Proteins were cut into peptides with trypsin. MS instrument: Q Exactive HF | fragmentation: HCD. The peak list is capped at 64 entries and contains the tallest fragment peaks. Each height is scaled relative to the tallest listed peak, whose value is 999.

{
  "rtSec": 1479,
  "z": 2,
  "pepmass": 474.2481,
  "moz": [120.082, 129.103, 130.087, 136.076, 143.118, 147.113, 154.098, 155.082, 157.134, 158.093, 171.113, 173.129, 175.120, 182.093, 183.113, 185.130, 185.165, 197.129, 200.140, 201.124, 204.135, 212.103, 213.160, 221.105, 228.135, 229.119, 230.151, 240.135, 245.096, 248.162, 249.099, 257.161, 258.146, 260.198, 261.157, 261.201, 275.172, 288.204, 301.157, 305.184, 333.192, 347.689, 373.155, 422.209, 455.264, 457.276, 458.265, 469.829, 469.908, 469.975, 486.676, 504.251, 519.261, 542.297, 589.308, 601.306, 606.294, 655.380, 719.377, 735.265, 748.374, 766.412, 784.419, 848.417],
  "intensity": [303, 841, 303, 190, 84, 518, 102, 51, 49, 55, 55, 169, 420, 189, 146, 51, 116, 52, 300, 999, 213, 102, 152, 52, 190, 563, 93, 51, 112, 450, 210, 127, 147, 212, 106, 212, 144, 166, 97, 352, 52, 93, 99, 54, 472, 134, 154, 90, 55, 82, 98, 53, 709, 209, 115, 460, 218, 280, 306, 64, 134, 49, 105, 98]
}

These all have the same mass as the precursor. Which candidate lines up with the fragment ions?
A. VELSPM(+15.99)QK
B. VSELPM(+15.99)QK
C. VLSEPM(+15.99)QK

Candidate A. Counting the matched b and y ions gives 8 for A, 5 for B and 6 for C.

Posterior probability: 99%
Peaks accounted for: {"y(1)": 147.113, "y(2)": 275.172, "y(3)": 422.209, "y(4)": 519.261, "y(5)": 606.294, "y(6)": 719.377, "y(7)": 848.417, "b(2)": 229.119, "y(1)-H2O": 129.103, "y(1)-NH3": 130.087, "y(2)-H2O": 257.161, "y(2)-NH3": 258.146, "y(4)-CH4SO": 455.264, "y(5)-CH4SO": 542.297, "y(6)-CH4SO": 655.380, "y(7)-CH4SO": 784.419, "a(2)": 201.124, "internal-PM(+15.99)Q": 373.155}